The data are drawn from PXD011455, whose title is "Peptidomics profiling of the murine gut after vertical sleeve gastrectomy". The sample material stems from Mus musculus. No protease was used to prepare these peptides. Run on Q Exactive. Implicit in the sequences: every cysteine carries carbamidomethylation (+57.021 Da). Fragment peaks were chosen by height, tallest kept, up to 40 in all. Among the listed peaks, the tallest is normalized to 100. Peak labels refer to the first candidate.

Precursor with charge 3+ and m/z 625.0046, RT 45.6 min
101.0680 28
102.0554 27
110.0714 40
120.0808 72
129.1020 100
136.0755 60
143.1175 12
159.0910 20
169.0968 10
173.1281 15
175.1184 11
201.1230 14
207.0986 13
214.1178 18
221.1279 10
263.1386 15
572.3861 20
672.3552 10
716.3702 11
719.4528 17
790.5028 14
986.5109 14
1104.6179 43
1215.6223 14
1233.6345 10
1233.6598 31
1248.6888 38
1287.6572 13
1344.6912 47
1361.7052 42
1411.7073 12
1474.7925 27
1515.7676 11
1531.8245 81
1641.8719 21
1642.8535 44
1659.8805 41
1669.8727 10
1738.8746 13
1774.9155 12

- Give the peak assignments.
  y1 +R 175.1184, y5 572.3861, y6 +F 719.4528, y7 +A 790.5028, y10 +GEQ 1104.6179, y11 +E 1233.6598, y12 +Q 1361.7052, y13 +L 1474.7925, y14 +G 1531.8245, y15 +Q 1659.8805, b2 +VN 214.1178, y12-NH3 1344.6912, y12-H2O^2 672.3552, y15-H2O 1641.8719, y15-NH3 1642.8535, imm E 102.0554, imm F 120.0808

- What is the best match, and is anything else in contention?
  VNQGLQEGEQAFGIKVR
Reliability: 99%

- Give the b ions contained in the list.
  b2.

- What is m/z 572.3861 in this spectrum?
  Identity of m/z 572.3861: y5 - the last 5 residues (GIKVR), charge 1+.

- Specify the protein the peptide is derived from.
  Adenosine deaminase (Ada, P03958), residues 133 to 149.

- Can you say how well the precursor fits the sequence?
  The calculated value is m/z 625.0024, and the resulting error is +3.5 ppm.